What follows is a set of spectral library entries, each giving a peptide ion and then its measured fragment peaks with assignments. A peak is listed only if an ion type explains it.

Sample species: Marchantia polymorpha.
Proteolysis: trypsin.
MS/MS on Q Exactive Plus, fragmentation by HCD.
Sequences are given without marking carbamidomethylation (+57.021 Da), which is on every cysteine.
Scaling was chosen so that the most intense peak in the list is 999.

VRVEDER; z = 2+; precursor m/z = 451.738
- peak 102.0550 I=64 = Imm-E
- peak 112.0872 I=63 = Imm-R-NH3
- peak 158.0925 I=248 = y1-NH3
- peak 175.1190 I=969 = y1
- peak 239.1492 I=95 = b2-NH3
- peak 304.1614 I=999 = y2
- peak 548.2256 I=60 = y4
- peak 599.3141 I=809 = b5
- peak 647.2957 I=135 = y5
- peak 728.3544 I=81 = b6
- peak 786.3713 I=55 = y6-NH3
Est. probability: 0.95

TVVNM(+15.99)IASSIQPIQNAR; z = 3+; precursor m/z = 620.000
- peak 101.0711 I=180 = Imm-Q
- peak 173.1279 I=217 = a2
- peak 175.1185 I=93 = y1
- peak 183.1126 I=23 = b2-H2O
- peak 185.1276 I=28 = int(IA)
- peak 201.1231 I=187 = b2
- peak 242.1493 I=58 = int(IQ)
- peak 262.0847 I=48 = int(NM(+15.99))
- peak 339.2010 I=26 = int(IQP)
- peak 349.7004 I=152 = y6^2+
- peak 360.1975 I=35 = y3
- peak 361.1532 I=29 = int(VNM(+15.99))
- peak 375.1688 I=27 = int(NM(+15.99)I)
- peak 446.2041 I=47 = int(NM(+15.99)IA)
- peak 471.2295 I=24 = y4-NH3
- peak 488.2579 I=132 = y4
- peak 543.2562 I=25 = b5-H2O
- peak 561.2665 I=50 = b5
- peak 601.3450 I=63 = y5
- peak 674.3457 I=48 = b6
- peak 681.3649 I=34 = y6-NH3
- peak 698.3922 I=999 = y6
- peak 727.3782 I=41 = b7-H2O
- peak 728.3632 I=33 = b7-NH3
- peak 745.3874 I=42 = b7
- peak 809.4261 I=76 = y7-NH3
- peak 814.4001 I=34 = b8-H2O
- peak 826.4496 I=175 = y7
- peak 901.4422 I=54 = b9-H2O
Est. probability: 0.99